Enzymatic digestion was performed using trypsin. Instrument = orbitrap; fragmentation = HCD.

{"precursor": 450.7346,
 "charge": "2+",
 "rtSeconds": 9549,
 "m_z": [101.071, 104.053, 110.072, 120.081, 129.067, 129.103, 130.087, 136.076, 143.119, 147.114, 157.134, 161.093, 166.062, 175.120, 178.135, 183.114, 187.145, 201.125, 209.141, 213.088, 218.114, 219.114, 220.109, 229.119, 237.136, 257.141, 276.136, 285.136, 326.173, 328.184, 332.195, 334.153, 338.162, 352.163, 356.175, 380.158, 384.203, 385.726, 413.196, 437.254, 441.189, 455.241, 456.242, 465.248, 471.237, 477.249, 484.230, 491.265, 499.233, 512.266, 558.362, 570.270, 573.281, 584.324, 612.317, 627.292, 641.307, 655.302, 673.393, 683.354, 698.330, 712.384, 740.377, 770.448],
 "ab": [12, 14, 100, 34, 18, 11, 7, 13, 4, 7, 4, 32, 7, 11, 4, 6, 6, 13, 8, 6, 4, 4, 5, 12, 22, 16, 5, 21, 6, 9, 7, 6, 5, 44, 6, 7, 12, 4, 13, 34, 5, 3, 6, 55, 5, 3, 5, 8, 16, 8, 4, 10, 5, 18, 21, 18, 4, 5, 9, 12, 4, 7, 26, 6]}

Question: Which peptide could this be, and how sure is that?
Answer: LDVHFAGAA - 99%

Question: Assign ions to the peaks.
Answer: 161.093 (y2); 218.114 (y3); 573.281 (y6); 229.119 (b2); 465.248 (b4); 612.317 (b5); 683.354 (b6); 740.377 (b7); 201.125 (a2); 437.254 (a4); 584.324 (a5); 712.384 (a7); 276.136 (internal FAG); 352.163 (internal DVH); 356.175 (internal HFA); 384.203 (internal VHF); 413.196 (internal HFAG); 455.241 (internal VHFA); 499.233 (internal DVHF); 110.072 (imm. H); 120.081 (imm. F)

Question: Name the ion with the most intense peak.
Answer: The peak at m/z 110.072 is imm. H: the immonium ion of histidine.

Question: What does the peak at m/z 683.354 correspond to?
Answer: Ion: b6. m/z: 683.354. Corresponds to the first 6 residues (LDVHFA), charge 1+.

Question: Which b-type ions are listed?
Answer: b2, b4, b5, b6 and b7.

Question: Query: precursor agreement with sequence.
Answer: Compared with the calculated m/z (450.7323), the error amounts to +5.0 ppm.